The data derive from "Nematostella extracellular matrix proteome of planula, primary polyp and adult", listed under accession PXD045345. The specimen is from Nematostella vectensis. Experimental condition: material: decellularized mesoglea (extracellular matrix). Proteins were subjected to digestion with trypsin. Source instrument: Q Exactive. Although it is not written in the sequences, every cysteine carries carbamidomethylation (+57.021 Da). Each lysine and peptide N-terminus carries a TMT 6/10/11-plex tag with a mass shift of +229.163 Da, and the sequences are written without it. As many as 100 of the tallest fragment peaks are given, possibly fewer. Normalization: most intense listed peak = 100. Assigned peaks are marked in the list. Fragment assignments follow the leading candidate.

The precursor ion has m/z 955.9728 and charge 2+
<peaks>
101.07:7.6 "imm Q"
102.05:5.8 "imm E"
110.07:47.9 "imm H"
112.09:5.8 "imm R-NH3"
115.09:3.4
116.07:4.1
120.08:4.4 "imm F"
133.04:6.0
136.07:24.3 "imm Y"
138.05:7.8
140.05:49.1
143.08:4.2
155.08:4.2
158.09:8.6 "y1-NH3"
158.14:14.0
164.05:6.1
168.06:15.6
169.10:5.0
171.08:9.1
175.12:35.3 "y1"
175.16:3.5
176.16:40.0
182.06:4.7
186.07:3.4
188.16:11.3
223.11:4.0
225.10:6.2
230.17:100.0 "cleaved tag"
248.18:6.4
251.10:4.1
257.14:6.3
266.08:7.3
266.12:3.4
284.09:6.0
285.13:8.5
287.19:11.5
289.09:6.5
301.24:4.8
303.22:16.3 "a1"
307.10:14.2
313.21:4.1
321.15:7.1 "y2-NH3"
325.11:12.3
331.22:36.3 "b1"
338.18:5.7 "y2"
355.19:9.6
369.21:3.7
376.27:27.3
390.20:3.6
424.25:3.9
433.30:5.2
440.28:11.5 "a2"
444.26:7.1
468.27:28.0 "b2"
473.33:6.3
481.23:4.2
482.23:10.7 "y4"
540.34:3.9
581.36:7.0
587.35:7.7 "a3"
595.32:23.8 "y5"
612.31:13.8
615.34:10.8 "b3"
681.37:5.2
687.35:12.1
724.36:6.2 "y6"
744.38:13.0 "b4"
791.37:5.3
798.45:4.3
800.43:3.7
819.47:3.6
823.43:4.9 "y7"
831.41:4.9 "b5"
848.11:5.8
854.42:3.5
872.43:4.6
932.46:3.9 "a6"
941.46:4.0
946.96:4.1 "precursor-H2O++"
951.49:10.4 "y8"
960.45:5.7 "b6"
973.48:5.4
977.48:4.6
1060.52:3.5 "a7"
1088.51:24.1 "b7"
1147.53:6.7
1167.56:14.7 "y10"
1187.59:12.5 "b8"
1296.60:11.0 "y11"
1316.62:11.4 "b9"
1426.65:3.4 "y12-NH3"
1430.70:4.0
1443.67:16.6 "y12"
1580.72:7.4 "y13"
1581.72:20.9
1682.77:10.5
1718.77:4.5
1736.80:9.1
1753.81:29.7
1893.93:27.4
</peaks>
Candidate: THFESEQVEIGSYR
Probability: 0.99
Close rivals: none in contention
Matched intensity: 49%
Bond coverage: 12 of 13
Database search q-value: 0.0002
Species: Nematostella vectensis
Measured neutral mass: 1909.931 Da